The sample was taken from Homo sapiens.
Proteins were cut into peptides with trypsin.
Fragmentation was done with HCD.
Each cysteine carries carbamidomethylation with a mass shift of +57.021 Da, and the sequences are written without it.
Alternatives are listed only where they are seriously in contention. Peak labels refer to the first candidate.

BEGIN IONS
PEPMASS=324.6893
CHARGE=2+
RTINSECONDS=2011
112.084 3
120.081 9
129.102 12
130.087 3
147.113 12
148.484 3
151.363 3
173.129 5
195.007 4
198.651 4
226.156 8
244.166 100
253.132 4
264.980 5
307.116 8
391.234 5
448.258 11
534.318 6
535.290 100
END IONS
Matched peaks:
147.11  y1
244.17  y2
391.23  y3
448.26  y4
535.29  y5
129.10  y1-H2O
130.09  y1-NH3
226.16  y2-H2O
173.13  a2
120.08  imm(F)
Best match: ISGFPK
ID confidence: 0.80
Other candidates: LSGFPK (confidence 0.20)
Observed mass: 647.364 Da